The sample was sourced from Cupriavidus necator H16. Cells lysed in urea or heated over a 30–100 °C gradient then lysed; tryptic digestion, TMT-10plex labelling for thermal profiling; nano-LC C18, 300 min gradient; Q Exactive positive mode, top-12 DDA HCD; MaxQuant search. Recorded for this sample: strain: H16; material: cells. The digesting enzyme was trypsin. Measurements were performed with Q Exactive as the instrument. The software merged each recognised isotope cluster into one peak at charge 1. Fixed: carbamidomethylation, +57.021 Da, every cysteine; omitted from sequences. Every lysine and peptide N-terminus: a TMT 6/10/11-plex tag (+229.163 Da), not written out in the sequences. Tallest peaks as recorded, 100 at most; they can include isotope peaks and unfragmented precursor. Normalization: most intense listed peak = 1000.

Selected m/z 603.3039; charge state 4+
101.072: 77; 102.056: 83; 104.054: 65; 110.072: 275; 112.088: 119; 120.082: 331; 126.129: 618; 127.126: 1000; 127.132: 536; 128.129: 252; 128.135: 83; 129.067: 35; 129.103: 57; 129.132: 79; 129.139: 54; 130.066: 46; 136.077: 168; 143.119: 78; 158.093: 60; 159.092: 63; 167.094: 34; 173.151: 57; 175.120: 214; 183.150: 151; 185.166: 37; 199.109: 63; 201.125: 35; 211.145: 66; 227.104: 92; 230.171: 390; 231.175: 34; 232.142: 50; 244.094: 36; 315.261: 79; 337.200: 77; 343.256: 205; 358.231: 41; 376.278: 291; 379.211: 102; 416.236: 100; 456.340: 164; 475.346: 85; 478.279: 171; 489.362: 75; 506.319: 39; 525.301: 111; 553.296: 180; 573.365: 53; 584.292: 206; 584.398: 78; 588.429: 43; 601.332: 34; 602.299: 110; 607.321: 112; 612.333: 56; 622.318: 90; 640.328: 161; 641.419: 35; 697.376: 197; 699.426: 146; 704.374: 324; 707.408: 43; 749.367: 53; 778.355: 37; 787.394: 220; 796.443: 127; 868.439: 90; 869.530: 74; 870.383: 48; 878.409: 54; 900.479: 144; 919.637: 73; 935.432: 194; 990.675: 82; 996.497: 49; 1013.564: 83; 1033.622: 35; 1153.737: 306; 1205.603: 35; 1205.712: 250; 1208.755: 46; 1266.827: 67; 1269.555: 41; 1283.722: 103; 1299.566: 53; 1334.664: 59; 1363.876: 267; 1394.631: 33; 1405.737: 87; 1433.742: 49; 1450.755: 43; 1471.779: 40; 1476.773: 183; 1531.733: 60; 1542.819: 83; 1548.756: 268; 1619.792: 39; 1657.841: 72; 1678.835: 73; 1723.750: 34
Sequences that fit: not identified